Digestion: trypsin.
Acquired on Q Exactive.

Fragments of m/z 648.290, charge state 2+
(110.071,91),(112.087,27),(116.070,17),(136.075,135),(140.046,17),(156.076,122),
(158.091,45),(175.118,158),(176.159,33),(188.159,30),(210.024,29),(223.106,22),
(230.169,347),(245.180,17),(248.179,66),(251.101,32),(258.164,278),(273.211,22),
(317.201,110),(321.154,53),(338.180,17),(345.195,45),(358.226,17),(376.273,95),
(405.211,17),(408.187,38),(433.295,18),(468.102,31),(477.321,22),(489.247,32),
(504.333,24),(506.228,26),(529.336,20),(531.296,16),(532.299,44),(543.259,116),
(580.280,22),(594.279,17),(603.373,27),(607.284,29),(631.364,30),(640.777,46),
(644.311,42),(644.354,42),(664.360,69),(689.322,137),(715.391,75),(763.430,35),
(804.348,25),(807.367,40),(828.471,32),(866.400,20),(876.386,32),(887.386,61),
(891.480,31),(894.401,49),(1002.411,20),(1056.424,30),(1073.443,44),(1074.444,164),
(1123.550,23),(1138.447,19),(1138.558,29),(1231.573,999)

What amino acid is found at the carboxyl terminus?
R, that is, arginine.

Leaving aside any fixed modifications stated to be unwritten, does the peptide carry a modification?
Yes. To be listed: a TMT 6/10/11-plex tag on the N-terminus and oxidation on M2.

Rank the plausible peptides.
- [TMT6plex]-DM[Oxidation]DTYSYR (near certain, 99%)

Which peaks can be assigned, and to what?
112.087 imm(R-NH3) | 136.075 imm(Y) | 158.091 y1-NH3 | 175.118 y1 | 230.169 tag ion | 317.201 a1 | 321.154 y2-NH3 | 338.180 y2 | 345.195 b1 | 408.187 y3-NH3 | 543.259 b3-CH4SO | 689.322 y5 | 804.348 y6 | 807.367 b5-CH4SO | 887.386 y7-CH4SO | 894.401 b6-CH4SO

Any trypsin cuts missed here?
No.

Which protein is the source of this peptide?
methylmalonate-semialdehyde dehydrogenase (CoA acylating) (NEMVEDRAFT_v1g177644, A7RGP1), residues 162 to 169.

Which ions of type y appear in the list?
y1, y2, y5 and y6.

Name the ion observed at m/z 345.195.
Peak at m/z 345.195, assigned b1: the first residue (D), charge 1+.